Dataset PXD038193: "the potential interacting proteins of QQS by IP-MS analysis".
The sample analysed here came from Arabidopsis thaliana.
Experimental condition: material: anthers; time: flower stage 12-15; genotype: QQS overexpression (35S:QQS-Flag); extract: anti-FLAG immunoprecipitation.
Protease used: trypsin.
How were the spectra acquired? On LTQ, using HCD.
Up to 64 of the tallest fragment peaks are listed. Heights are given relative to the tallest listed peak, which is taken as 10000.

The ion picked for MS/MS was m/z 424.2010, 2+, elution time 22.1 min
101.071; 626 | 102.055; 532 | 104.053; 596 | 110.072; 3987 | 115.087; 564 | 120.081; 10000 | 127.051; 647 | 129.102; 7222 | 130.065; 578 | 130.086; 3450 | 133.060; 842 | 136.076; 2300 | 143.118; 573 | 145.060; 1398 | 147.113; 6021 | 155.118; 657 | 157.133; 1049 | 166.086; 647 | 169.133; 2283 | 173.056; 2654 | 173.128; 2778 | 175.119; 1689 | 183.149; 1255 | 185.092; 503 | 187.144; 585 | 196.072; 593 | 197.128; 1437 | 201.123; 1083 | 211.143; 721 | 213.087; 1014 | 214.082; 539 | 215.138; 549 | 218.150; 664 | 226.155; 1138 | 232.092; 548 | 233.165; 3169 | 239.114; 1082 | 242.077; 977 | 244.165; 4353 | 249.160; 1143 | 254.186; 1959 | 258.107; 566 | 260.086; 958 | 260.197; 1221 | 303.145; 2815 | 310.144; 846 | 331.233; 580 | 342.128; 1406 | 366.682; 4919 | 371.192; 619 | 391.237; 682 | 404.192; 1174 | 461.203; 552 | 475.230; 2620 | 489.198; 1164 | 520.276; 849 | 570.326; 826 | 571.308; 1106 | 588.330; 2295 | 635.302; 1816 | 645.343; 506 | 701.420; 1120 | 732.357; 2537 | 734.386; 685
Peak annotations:
- 166.086: y1+
- 303.145: y2+
- 404.192: y3+
- 475.230: y4+
- 732.357: y7+
- 366.682: y7++
- 173.056: b2+
- 260.086: b3+
- 242.077: b3-H2O+
- 145.060: a2+
- 232.092: a3+
- 110.072: immonium H
- 120.081: immonium F
Top hit: DGSLATHF
Estimated confidence: 0.99
Not ruled out: nothing close
Mods: none
Chemical formula: C37H54N10O13
Theoretical neutral mass: 846.3872 Da
Intensity explained: 33%
Bonds covered: 7 of 7
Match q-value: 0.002
Observed mass: 846.387 Da
Order not shown by the fragments: none